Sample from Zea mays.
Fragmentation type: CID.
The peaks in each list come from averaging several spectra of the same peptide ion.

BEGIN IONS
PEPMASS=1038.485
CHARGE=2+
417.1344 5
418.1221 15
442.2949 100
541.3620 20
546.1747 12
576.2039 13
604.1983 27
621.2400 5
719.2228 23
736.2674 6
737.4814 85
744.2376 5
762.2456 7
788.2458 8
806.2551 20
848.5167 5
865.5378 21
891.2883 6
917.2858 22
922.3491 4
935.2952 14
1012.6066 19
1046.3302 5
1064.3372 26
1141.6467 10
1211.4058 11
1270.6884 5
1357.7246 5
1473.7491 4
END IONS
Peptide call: [Acetyl]-MEDWDSEEFQPVVPVVK [firm, 99%]
Mods: acetylation on the N-terminus | Calculated mass: 2074.9558 Da | Backbone bonds with an ion: 10 of 16
Fragment ions:
internal DWD: 417.1344
b3: 418.1221
y4: 442.2949
y5: 541.3620
internal EDWD: 546.1747
a4: 576.2039
b4: 604.1983
b5: 719.2228
y7: 737.4814
b6-H2O: 788.2458
b6: 806.2551
y8-NH3: 848.5167
y8: 865.5378
b7-H2O: 917.2858
b7: 935.2952
y9: 1012.6066
b8-H2O: 1046.3302
b8: 1064.3372
y10: 1141.6467
b9: 1211.4058
y11: 1270.6884
y12: 1357.7246